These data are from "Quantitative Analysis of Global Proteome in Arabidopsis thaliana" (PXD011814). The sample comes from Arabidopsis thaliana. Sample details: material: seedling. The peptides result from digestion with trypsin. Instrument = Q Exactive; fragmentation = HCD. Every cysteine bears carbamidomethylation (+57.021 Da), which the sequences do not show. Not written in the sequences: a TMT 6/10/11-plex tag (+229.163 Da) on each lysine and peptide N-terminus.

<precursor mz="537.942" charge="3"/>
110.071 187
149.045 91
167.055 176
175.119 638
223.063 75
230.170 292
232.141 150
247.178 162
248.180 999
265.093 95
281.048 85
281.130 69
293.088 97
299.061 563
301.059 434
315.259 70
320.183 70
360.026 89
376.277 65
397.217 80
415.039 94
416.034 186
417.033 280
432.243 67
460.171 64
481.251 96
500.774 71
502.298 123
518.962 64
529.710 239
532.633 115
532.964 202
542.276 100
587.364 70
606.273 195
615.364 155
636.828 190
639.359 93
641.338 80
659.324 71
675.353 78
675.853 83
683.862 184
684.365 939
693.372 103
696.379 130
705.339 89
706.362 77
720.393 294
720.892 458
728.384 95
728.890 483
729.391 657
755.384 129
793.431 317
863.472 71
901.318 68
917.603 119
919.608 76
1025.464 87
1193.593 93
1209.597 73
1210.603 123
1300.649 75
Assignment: M(ox)DNVNPGHEVVR [0.99]
Mods: oxidation on M1
Formula: C64[13C]4H111N20[15N]O22S
Theoretical neutral mass: 1610.8038 Da
Bonds covered: 7 of 11
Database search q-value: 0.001
Precursor neutral mass: 1610.804 Da
Residues the ladder does not order: M1-N3, E9-V11
Identified fragments: 110.071 [imm(H)] | 175.119 [y(1)] | 230.170 [tag ion] | 320.183 [y(5)++] | 397.217 [y(7)++] | 502.298 [y(4)] | 542.276 [b(3)-CH4SO] | 606.273 [b(3)] | 639.359 [y(5)] | 696.379 [y(6)] | 705.339 [b(4)] | 755.384 [b(5)-CH4SO] | 793.431 [y(7)]